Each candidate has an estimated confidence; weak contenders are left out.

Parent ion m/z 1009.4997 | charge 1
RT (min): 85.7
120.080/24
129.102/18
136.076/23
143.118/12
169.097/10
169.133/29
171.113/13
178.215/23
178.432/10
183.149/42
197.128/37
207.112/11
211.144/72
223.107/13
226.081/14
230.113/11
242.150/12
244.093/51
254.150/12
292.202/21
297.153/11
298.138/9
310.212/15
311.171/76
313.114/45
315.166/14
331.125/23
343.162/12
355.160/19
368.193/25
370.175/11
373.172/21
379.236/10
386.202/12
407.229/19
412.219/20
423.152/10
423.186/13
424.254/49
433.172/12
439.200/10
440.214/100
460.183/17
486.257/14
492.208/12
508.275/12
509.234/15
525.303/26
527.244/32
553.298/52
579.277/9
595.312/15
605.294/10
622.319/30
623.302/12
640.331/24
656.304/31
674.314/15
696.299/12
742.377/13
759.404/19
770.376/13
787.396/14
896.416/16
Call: LPVNESFGF (99%)
Mods: none | Molecular formula: C48H68N10O14 | Error: +0.8 ppm | Source protein: Elongation factor 2 (EEF2, P13639) | Measured neutral mass: 1008.492 Da | Residues the ladder does not order: G8-F9
Peak identities:
120.080/24 (Imm-F)
129.102/18 (unassigned)
136.076/23 (unassigned)
143.118/12 (unassigned)
169.097/10 (unassigned)
169.133/29 (unassigned)
171.113/13 (unassigned)
178.215/23 (unassigned)
178.432/10 (unassigned)
183.149/42 (a2)
197.128/37 (unassigned)
207.112/11 (unassigned)
211.144/72 (b2)
223.107/13 (y2)
226.081/14 (unassigned)
230.113/11 (unassigned)
242.150/12 (unassigned)
244.093/51 (unassigned)
254.150/12 (unassigned)
292.202/21 (unassigned)
297.153/11 (unassigned)
298.138/9 (unassigned)
310.212/15 (b3)
311.171/76 (PVN internal)
313.114/45 (NES-H2O internal)
315.166/14 (unassigned)
331.125/23 (NES internal)
343.162/12 (VNE internal)
355.160/19 (unassigned)
368.193/25 (unassigned)
370.175/11 (y3)
373.172/21 (unassigned)
379.236/10 (unassigned)
386.202/12 (unassigned)
407.229/19 (b4-NH3)
412.219/20 (unassigned)
423.152/10 (unassigned)
423.186/13 (unassigned)
424.254/49 (b4)
433.172/12 (unassigned)
439.200/10 (y4-H2O)
440.214/100 (PVNE internal)
460.183/17 (unassigned)
486.257/14 (unassigned)
492.208/12 (unassigned)
508.275/12 (unassigned)
509.234/15 (unassigned)
525.303/26 (a5)
527.244/32 (PVNES internal)
553.298/52 (b5)
579.277/9 (unassigned)
595.312/15 (unassigned)
605.294/10 (unassigned)
622.319/30 (b6-H2O)
623.302/12 (b6-NH3)
640.331/24 (b6)
656.304/31 (unassigned)
674.314/15 (PVNESF internal)
696.299/12 (unassigned)
742.377/13 (unassigned)
759.404/19 (a7)
770.376/13 (b7-NH3)
787.396/14 (b7)
896.416/16 (y8)

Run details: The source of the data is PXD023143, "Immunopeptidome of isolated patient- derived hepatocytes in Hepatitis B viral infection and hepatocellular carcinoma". Sample: Homo sapiens. The study maps HLA class I peptides presented by primary hepatocytes isolated from liver tissue of patients with HBV infection and/or hepatocellular carcinoma, to find HBV-derived and tumour-associated antigen peptides for immunotherapy. Hepatocytes from tumour-free and tumour tissues were isolated without perfusion, HLA-I complexes were immunoprecipitated, and the eluted peptides were identified by LC-MS/MS. Recorded for this sample: extract: HLA-I bound peptides (immunoprecipitation). Enzyme: none (no digestion step). Data were collected with HCD fragmentation on Orbitrap Fusion Lumos.